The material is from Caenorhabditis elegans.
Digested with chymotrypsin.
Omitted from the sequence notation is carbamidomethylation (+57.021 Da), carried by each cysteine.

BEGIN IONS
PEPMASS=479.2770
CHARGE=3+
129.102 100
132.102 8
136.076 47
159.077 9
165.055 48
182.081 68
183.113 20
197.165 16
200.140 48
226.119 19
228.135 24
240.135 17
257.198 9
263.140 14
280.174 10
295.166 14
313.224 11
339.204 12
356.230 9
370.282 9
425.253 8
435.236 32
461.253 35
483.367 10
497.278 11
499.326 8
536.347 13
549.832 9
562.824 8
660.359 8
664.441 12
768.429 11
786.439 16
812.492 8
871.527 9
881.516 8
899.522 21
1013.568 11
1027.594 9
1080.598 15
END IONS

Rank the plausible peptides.
KNLSAEEKKLLY (99%)

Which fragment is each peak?
y1 +Y (182.081); y2 +L (295.166); y4 +KL (536.347); y5 +K (664.441); y9 (1080.598); b3 +KNL (356.230); b2-NH3 (226.119); b3-NH3 (339.204); b4-H2O (425.253); b10-NH3²⁺ (562.824); KKL internal (370.282); KKLL internal (483.367); EKKL internal (499.326); immonium Y (136.076)

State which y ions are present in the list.
y1, y2, y4, y5 and y9.